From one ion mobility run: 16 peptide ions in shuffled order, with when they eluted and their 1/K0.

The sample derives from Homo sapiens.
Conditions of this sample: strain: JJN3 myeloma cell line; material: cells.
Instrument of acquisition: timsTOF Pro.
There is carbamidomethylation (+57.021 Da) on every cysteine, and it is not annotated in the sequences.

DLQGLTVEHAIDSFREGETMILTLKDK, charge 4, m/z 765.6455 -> 1/K0 0.968, RT 109.1 min
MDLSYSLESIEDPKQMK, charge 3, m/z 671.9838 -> 1/K0 0.921, RT 88.0 min
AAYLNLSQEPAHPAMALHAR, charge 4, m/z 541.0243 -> 1/K0 0.842, RT 66.8 min
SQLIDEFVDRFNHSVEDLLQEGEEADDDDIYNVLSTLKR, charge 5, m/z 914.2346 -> 1/K0 0.995, RT 118.7 min
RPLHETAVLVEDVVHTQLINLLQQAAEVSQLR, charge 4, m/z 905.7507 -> 1/K0 1.106, RT 116.4 min
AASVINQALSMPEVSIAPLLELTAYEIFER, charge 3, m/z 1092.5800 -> 1/K0 1.086, RT 119.1 min
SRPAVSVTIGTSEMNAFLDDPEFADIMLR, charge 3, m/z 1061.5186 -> 1/K0 1.094, RT 110.8 min
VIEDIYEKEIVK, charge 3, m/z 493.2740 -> 1/K0 0.805, RT 65.4 min
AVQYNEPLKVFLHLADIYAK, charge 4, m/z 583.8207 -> 1/K0 0.907, RT 108.0 min
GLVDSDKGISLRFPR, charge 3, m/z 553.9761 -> 1/K0 0.846, RT 72.6 min
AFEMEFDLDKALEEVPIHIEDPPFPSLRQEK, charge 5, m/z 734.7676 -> 1/K0 0.983, RT 110.6 min
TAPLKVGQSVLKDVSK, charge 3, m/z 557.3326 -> 1/K0 0.828, RT 60.7 min
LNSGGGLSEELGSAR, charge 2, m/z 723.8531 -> 1/K0 0.953, RT 56.5 min
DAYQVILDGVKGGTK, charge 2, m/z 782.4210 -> 1/K0 1.068, RT 79.5 min
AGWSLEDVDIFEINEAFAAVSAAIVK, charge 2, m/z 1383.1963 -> 1/K0 1.396, RT 119.0 min
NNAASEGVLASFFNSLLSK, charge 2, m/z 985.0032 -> 1/K0 1.150, RT 114.5 min